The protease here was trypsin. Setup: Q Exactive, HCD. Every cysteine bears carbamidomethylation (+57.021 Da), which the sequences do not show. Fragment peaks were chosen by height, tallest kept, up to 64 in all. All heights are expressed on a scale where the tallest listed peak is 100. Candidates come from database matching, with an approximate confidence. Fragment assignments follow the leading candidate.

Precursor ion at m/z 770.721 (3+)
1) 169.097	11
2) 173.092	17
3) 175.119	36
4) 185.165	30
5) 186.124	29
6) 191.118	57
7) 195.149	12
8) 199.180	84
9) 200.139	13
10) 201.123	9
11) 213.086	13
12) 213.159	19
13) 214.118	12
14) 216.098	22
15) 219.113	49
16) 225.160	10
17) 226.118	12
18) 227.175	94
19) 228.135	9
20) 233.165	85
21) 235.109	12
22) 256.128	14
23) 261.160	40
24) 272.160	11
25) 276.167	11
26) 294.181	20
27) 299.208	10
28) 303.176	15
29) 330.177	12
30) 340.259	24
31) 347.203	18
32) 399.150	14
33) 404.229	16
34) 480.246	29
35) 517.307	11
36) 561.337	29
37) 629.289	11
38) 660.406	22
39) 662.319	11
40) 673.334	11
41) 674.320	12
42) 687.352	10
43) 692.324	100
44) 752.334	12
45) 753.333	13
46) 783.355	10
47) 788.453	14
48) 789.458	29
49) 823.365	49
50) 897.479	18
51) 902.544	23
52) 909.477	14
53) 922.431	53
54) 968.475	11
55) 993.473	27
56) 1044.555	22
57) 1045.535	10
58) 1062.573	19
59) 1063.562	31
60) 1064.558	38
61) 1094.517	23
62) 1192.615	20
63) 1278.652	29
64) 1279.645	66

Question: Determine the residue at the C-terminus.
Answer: It is lysine (K).

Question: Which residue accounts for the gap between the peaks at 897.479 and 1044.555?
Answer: A residue mass of 147.068, that of phenylalanine (F), matches the observed gap of 147.076.

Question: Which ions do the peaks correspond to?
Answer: 294.181 [y2] | 480.246 [y4] | 692.324 [y6] | 823.365 [y7] | 922.431 [y8] | 993.473 [y9] | 1094.517 [y10] | 219.113 [b2] | 517.307 [b5] | 897.479 [b9] | 1044.555 [b10] | 674.320 [y6-H2O] | 191.118 [a2] | 272.160 [int. TAV] | 299.208 [int. IGK] | 399.150 [int. PDGQ(deam)] | 629.289 [int. PAPDFT]

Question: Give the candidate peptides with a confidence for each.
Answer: AFIGKPAPDFTATAVMPDGQ(deam)FK
Posterior probability: 95%

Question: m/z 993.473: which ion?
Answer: m/z 993.473 is y9: the last 9 residues (AVMPDGQFK), charge 1+.

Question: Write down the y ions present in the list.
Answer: y2, y4, y6, y7, y8, y9 and y10.

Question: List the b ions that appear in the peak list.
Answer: b2, b5, b9 and b10.

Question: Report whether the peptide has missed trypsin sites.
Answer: There are none.